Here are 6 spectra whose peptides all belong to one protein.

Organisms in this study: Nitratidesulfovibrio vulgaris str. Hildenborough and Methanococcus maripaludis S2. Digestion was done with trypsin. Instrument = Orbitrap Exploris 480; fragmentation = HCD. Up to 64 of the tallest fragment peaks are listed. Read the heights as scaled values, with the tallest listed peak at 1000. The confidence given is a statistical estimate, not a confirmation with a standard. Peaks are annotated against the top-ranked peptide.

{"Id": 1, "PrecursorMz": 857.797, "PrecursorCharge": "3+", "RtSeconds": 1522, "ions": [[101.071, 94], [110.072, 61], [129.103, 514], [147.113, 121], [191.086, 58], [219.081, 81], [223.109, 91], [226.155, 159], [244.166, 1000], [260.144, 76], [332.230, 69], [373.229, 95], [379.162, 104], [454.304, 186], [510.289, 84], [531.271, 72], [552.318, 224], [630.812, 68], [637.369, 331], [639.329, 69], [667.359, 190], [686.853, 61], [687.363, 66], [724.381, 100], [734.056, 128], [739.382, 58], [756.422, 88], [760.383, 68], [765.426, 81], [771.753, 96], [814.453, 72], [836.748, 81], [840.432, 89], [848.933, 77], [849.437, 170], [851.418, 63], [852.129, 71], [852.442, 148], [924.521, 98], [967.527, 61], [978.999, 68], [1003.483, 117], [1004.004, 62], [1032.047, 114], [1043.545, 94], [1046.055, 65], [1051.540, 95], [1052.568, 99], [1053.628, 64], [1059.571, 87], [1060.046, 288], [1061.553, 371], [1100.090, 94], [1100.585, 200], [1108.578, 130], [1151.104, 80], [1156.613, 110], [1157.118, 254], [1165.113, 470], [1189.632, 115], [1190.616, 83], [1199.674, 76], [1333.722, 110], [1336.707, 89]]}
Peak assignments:
147.113 → y_1
244.166 → y_2
454.304 → y_4
924.521 → y_8
1199.674 → y_10
1100.090 → y_18++
1156.613 → y_19++
260.144 → b_2
373.229 → b_3
510.289 → b_4
639.329 → b_5
686.853 → b_11++
760.383 → b_12++
129.103 → y_1-H2O
226.155 → y_2-H2O
852.129 → parent-NH3+++
110.072 → Imm-H
1100.585 → y_18++ isotope
1157.118 → y_19++ isotope
Likeliest peptide: MKLHEYEAKEIFKENNIPIPK [high]

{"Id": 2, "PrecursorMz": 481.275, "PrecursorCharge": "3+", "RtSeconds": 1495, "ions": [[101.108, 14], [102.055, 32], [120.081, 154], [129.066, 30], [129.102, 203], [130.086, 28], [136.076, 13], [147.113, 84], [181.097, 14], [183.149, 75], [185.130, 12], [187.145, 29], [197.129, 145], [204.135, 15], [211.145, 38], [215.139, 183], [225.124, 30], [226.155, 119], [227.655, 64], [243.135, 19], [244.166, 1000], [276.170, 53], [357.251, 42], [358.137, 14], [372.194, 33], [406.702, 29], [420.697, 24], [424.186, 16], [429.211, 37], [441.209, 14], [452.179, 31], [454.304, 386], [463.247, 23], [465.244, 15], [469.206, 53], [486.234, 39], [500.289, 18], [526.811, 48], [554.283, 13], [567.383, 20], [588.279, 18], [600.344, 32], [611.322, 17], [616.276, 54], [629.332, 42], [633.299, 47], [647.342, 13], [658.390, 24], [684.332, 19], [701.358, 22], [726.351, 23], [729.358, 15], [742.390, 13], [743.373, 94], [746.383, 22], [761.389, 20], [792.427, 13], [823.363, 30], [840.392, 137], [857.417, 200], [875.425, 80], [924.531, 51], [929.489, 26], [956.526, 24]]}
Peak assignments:
147.113 → y_1
244.166 → y_2
357.251 → y_3
454.304 → y_4
227.655 → y_4++
567.383 → y_5
526.811 → y_9++
600.344 → y_10++
243.135 → b_2
647.342 → b_5
761.389 → b_6
875.425 → b_7
129.102 → y_1-H2O
130.086 → y_1-NH3
226.155 → y_2-H2O
225.124 → b_2-H2O
372.194 → b_3-H2O
500.289 → b_4-H2O
629.332 → b_5-H2O
743.373 → b_6-H2O
857.417 → b_7-H2O
429.211 → b_7-H2O++
102.055 → a_1
215.139 → a_2
183.149 → int. IP-CO
211.145 → int. IP
276.170 → int. FK
358.137 → int. ENN
486.234 → int. KENN
101.108 → Imm-K
120.081 → Imm-F
Likeliest peptide: EIFKENNIPIPK [high]

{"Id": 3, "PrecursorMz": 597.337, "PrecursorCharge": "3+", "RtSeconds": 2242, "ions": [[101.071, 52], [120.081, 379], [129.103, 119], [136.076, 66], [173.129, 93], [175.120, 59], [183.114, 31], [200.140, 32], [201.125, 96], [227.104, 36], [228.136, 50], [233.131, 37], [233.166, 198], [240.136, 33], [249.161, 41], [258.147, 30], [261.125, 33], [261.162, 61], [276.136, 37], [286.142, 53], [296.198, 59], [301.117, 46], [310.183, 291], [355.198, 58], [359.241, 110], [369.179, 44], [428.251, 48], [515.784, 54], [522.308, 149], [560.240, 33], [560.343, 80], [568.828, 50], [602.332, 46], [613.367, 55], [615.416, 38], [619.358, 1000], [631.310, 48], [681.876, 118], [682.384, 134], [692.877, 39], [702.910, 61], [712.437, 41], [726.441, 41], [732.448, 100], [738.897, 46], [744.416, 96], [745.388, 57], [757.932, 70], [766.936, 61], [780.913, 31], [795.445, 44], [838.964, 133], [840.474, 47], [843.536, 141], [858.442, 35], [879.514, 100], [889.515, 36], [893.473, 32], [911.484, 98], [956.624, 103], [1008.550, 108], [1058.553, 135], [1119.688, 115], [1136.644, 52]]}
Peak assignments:
175.120 → y_1
359.241 → y_3
522.308 → y_4
619.358 → y_5
310.183 → y_5++
732.448 → y_6
879.514 → y_7
1008.550 → y_8
1136.644 → y_9
568.828 → y_9++
681.876 → y_11++
738.897 → y_12++
795.445 → y_13++
838.964 → y_14++
201.125 → b_2
428.251 → b_4
911.484 → b_8
1058.553 → b_9
602.332 → y_5-NH3
183.114 → b_2-H2O
296.198 → b_3-H2O
893.473 → b_8-H2O
173.129 → a_2
200.140 → int. LN-CO
227.104 → int. PE
228.136 → int. LN
233.131 → int. PY-CO
233.166 → int. FL-CO
240.136 → int. EK-H2O
258.147 → int. EK
261.125 → int. PY
261.162 → int. FL
355.198 → int. PEK
631.310 → int. PEKEF
120.081 → Imm-F
136.076 → Imm-Y
682.384 → y_11++ isotope
Likeliest peptide: LSLNPEKEFLPYLAR [high]

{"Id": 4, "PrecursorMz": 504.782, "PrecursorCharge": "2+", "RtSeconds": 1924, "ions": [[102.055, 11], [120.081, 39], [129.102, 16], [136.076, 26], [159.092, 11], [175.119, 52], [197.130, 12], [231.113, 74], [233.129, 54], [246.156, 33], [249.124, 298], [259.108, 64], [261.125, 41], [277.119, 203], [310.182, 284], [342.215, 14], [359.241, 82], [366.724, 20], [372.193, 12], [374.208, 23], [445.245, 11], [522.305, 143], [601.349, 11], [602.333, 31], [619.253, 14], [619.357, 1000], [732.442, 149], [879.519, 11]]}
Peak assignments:
175.119 → y_1
246.156 → y_2
359.241 → y_3
522.305 → y_4
619.357 → y_5
310.182 → y_5++
732.442 → y_6
366.724 → y_6++
277.119 → b_2
342.215 → y_3-NH3
602.333 → y_5-NH3
259.108 → b_2-H2O
372.193 → b_3-H2O
102.055 → a_1
249.124 → a_2
233.129 → int. PY-CO
261.125 → int. PY
374.208 → int. LPY
445.245 → int. PYLA
120.081 → Imm-F
136.076 → Imm-Y
Likeliest peptide: EFLPYLAR [high]

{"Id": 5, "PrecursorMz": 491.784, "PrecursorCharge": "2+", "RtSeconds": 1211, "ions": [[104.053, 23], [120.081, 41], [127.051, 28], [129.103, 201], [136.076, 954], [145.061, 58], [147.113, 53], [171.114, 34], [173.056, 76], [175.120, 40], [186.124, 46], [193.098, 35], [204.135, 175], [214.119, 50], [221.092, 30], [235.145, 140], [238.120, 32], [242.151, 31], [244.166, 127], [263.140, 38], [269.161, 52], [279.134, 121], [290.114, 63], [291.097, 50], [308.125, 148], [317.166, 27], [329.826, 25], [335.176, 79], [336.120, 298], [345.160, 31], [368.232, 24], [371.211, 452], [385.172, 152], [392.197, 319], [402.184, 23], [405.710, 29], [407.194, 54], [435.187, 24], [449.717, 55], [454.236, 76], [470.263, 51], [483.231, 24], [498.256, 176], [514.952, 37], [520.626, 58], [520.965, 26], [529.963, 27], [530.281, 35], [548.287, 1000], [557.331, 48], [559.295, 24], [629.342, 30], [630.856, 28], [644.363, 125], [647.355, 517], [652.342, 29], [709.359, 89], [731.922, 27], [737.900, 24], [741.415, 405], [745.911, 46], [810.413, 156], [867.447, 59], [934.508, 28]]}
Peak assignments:
147.113 → y_1
244.166 → y_2
557.331 → y_5
644.363 → y_6
741.415 → y_7
371.211 → y_7++
242.151 → b_3
129.103 → y_1-H2O
Likeliest peptide: AGIPSAEIPK [high]
Probable co-eluting peptide: LGMKELYVKNEGANPTGSFKDR, 5+, precursor 491.66. Ions: b_2 171.114, y_1 175.120, b_5 559.295, y_5 652.342, y_6 709.359, y_7 810.413, b_8 934.508

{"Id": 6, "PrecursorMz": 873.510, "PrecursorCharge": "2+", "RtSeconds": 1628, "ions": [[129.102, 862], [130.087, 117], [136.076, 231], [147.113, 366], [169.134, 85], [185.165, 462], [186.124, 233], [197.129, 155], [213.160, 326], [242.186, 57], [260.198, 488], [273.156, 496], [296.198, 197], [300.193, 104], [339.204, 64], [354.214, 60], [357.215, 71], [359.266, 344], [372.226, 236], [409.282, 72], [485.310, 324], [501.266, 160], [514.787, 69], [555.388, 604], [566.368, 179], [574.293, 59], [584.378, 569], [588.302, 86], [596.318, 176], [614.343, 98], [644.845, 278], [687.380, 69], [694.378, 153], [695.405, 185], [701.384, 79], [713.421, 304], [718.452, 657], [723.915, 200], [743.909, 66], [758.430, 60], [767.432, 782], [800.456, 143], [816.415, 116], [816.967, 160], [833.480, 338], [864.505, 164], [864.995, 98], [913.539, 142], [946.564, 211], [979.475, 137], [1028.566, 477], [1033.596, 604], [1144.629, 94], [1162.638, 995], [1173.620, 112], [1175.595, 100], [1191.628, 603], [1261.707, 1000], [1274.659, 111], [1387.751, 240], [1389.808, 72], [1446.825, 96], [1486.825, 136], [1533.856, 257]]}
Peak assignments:
147.113 → y_1
260.198 → y_2
359.266 → y_3
555.388 → y_5
718.452 → y_6
833.480 → y_7
946.564 → y_8
1033.596 → y_9
1162.638 → y_10
1261.707 → y_11
1389.808 → y_12
695.405 → y_12++
1446.825 → y_13
723.915 → y_13++
1533.856 → y_14
767.432 → y_14++
816.967 → y_15++
213.160 → b_2
300.193 → b_3
357.215 → b_4
485.310 → b_5
584.378 → b_6
713.421 → b_7
800.456 → b_8
913.539 → b_9
1028.566 → b_10
514.787 → b_10++
1191.628 → b_11
596.318 → b_11++
644.845 → b_12++
1387.751 → b_13
694.378 → b_13++
1486.825 → b_14
743.909 → b_14++
129.102 → y_1-H2O
130.087 → y_1-NH3
242.186 → y_2-H2O
1144.629 → y_10-H2O
758.430 → y_14-H2O++
339.204 → b_4-H2O
566.368 → b_6-H2O
1173.620 → b_11-H2O
185.165 → a_2
864.505 → parent-H2O++
864.995 → parent-NH3++
169.134 → int. PV-CO
186.124 → int. GK
197.129 → int. PV
273.156 → int. SGK
296.198 → int. PVV
372.226 → int. VSGK
409.282 → int. PVVI
136.076 → Imm-Y
Likeliest peptide: LVSGKVESIDYPVVIK [high]

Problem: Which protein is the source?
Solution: Succinate-CoA ligase (ADP-forming), beta chain (sucC, Q6LY86, Methanococcus maripaludis).

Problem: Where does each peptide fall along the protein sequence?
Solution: MKLHEYEAKEIFKENNIPIPK (1-21), EIFKENNIPIPK (10-21), LVSGKVESIDYPVVIK (24-39), LSLNPEKEFLPYLAR (133-147), EFLPYLAR (140-147), AGIPSAEIPK (153-162).

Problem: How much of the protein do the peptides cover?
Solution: 62/362 residues (17%).